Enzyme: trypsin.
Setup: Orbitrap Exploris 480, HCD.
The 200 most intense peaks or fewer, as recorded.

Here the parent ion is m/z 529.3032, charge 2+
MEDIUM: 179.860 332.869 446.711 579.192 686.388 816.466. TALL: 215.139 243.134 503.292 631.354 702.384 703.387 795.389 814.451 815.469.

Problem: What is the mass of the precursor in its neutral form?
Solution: Mass (neutral) 1056.592 Da, computed as (m/z − 1.00728) × 2.

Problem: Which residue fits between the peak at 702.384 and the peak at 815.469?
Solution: Subtraction gives 113.085, which matches the residue mass of leucine or isoleucine (L/I) (113.084).

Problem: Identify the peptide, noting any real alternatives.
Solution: ELIAQSIQR
Match confidence: 0.99

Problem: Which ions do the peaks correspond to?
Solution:
503.292 → y4
631.354 → y5
702.384 → y6
815.469 → y7
243.134 → b2
215.139 → a2
703.387 → y6 13C
816.466 → y7 13C

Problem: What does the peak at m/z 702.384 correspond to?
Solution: What appears at m/z 702.384 is y6, namely the last 6 residues (AQSIQR), charge 1+.